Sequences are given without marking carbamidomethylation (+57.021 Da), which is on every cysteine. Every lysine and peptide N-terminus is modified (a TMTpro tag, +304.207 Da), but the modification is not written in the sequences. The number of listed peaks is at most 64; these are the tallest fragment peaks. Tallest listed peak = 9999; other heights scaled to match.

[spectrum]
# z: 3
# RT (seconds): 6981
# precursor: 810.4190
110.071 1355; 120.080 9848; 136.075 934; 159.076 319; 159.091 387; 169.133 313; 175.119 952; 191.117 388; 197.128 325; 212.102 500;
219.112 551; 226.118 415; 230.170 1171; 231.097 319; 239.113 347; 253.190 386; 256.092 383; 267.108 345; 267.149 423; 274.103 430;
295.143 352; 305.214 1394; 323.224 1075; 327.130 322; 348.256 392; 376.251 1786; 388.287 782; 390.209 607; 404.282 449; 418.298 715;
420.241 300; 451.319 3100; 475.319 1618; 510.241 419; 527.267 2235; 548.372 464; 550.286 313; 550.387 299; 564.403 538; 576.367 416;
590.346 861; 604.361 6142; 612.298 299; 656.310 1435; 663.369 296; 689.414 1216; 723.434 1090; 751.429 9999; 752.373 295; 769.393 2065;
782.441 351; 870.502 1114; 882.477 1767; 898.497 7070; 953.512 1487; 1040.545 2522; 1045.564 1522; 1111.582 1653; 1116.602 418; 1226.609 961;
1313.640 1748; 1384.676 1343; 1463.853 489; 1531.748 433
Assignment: AVEFFFASDASAIIEHTNR - 99%
Modified residues: only the fixed ones
Formula: C104[13C]7H166N26[15N]2O33
Monoisotopic mass: 2428.2348 Da
Cleavages seen: 17 of 18
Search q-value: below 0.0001
Protein match: Glutamine--fructose-6-phosphate aminotransferase [isomerizing] 2 (Gfpt2, Q9Z2Z9)
Observed mass: 2428.235 Da
Annotated peaks: 751.429 is b4, 120.080 is immonium F, 898.497 is b5, 604.361 is b3, 1040.545 is y9, 527.267 is y4, 769.393 is y6, 376.251 is b1, 882.477 is y7, 1313.640 is y12, 1111.582 is y10, 475.319 is b2, 1045.564 is b6, 953.512 is y8, 656.310 is y5, 305.214 is intact tag, 110.071 is immonium H, 1384.676 is y13, 870.502 is a5, 723.434 is a4, 1226.609 is y11, 175.119 is y1, 390.209 is y3, 219.112 is internal FA, 1531.748 is y14, 274.103 is internal ASD, 267.149 is internal FF-28, 510.241 is y4-17, 1116.602 is b7, 576.367 is a3, 348.256 is a1, 191.117 is internal FA-28, 256.092 is internal ASD-18, 295.143 is internal FF, 239.113 is internal HT, 267.108 is internal EH, 159.076 is internal AS, 752.373 is y6-17

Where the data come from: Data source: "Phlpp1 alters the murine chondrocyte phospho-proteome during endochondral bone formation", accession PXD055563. Sample from Mus musculus. The sample: material: chondrocytes; extract: total protein (unenriched); fraction: 09. The protein sample was treated with trypsin for digestion. Data acquired on Orbitrap Fusion Lumos.